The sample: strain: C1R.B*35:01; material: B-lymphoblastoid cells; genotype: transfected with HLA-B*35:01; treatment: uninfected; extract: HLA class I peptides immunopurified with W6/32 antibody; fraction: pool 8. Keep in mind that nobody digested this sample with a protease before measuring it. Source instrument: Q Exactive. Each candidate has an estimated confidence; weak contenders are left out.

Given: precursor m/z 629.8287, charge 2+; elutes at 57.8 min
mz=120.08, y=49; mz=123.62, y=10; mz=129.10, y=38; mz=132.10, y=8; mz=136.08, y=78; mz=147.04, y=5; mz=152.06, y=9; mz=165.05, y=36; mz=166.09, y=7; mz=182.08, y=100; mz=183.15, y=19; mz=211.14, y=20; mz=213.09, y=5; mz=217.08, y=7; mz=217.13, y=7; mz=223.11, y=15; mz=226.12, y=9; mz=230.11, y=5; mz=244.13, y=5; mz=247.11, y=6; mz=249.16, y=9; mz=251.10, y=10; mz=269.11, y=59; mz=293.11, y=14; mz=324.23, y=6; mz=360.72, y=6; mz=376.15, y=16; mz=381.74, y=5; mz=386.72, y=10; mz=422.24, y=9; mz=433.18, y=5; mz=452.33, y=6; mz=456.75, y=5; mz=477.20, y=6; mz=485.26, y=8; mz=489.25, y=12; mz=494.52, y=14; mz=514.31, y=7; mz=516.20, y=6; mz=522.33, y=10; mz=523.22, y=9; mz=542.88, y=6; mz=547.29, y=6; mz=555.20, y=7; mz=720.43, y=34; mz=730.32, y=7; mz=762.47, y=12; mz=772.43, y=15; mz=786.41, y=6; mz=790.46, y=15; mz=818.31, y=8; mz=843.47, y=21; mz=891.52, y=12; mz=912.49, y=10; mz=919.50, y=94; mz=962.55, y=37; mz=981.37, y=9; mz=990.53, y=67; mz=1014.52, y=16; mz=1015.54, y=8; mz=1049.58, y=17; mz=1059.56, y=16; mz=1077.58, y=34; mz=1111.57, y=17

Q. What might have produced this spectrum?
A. FPLRYLEASY
Certainty: 99%
Lower-ranked matches: none found

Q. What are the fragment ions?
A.
182.08,y1
919.50,b7
136.08,Y immonium
990.53,b8
269.11,y2
120.08,F immonium
1077.58,b9
211.14,internal-PL
183.15,internal-PL-CO
1049.58,a9
1111.57,y9
1014.52,y8
1059.56,b9-H2O
772.43,internal-PLRYLE
790.46,b6
762.47,a6
386.72,b6-H2O(2+)
251.10,y2-H2O
514.31,b4
217.13,a2
547.29,y9-H2O(2+)

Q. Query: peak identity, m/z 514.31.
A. Ion b4 is the peak at m/z 514.31: the first 4 residues (FPLR), charge 1+.

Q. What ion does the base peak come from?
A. The signal at m/z 182.08 corresponds to y1, namely the last residue (Y), charge 1+.

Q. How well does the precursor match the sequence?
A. m/z calculated: 629.8270. Resulting error: +2.8 ppm.